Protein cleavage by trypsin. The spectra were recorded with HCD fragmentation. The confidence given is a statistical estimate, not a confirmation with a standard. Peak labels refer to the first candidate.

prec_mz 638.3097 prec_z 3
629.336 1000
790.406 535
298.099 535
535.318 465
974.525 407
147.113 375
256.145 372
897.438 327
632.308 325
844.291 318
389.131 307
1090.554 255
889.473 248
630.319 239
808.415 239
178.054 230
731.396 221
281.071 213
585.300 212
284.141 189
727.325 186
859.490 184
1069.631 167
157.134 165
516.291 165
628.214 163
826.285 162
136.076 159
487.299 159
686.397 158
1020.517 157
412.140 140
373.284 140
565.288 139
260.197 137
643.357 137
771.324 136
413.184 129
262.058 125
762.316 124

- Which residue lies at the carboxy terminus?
  Lysine, K.

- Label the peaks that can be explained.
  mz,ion
298.099,b2
535.318,y9++
147.113,y1
632.308,precursor-H2O+++
844.291,b7
808.415,y14++
731.396,y6
859.490,y7
1069.631,y9
628.214,b5
826.285,b7-H2O
412.140,b3
373.284,y3
260.197,y2
643.357,y11++
762.316,b13-NH3++

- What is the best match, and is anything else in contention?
  1. C(+57.02)HNTDSEPLKNEDLLK | 99%

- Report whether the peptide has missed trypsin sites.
  Missed sites: 1, after K10.

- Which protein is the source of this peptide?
  Transcription termination factor 1, mitochondrial (MTERF1, Q99551), residues 62 to 77.